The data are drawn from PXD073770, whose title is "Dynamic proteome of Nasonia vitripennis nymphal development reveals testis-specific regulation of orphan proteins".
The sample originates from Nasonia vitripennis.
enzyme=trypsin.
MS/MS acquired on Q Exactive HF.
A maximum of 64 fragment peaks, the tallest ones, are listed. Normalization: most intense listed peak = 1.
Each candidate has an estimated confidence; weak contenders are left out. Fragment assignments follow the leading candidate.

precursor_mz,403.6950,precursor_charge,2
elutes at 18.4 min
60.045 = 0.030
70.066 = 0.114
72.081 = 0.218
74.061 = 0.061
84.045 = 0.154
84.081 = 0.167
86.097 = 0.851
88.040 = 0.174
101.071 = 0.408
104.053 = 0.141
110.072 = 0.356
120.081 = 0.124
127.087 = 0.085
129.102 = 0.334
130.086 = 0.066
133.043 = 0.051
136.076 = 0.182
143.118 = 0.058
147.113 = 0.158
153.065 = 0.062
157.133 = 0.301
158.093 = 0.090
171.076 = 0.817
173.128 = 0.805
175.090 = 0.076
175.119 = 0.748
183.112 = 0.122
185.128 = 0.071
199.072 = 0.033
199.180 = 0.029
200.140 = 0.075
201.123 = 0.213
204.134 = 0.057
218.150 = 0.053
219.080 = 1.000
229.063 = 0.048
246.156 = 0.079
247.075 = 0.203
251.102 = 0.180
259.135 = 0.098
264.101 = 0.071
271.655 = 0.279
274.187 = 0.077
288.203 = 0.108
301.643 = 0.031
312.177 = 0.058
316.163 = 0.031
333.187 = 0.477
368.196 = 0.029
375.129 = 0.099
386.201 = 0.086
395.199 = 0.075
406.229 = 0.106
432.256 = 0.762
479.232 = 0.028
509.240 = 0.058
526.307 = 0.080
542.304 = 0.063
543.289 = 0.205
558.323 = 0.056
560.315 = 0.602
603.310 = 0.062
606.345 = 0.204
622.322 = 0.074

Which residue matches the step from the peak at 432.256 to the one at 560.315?
The step is 128.059; glutamine (Q) has residue mass 128.059 and matches it.

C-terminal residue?
That is arginine (R).

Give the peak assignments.
ion	m/z
y1 +R	175.119
y2 +A	246.156
y3 +S	333.187
y4 +V	432.256
y5 +Q	560.315
b2 +DM	247.075
b3 +Q	375.129
y1-NH3	158.093
y3-NH3	316.163
y5-H2O	542.304
y5-NH3	543.289
y5-H2O(2+)	271.655
b2-H2O	229.063
a1	88.040
a2	219.080
internal QVSA	386.201
imm. S	60.045
imm. V	72.081
imm. Q-NH3	84.045
imm. Q	101.071
imm. M	104.053

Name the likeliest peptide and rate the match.
DMQVSAR [confident]